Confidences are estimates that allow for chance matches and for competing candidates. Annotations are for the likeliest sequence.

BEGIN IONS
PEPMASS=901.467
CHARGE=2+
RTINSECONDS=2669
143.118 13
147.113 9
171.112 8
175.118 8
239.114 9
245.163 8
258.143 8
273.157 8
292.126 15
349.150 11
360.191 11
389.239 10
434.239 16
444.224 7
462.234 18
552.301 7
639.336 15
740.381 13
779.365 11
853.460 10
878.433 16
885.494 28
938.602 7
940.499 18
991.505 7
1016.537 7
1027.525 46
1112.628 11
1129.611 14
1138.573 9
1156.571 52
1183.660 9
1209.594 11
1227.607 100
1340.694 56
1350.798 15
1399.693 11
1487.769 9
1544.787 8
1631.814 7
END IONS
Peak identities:
| m/z | ion |
|---|---|
| 147.113 | y1 |
| 389.239 | y3 |
| 552.301 | y4 |
| 639.336 | y5 |
| 740.381 | y6 |
| 853.460 | y7 |
| 940.499 | y8 |
| 1027.525 | y9 |
| 1156.571 | y10 |
| 1227.607 | y11 |
| 1340.694 | y12 |
| 1487.769 | y13 |
| 1544.787 | y14 |
| 1631.814 | y15 |
| 171.112 | b2 |
| 258.143 | b3 |
| 462.234 | b5 |
| 1209.594 | y11-18 |
| 444.224 | b5-18 |
| 143.118 | a2 |
| 434.239 | a5 |
| 292.126 | int SGF |
Peptide candidates:
1. GISGFLAESSLTSYLEK (confident, 99%)
Formula: C81H128N18O28; Explained intensity: 69%; Bonds covered: 14 of 16; Neutral mass: 1800.919 Da

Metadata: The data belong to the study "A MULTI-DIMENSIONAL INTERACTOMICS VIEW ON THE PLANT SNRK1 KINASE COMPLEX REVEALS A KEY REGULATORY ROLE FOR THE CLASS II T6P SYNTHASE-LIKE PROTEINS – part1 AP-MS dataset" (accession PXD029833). Sample source (organism): Arabidopsis thaliana. Cleavage enzyme: trypsin.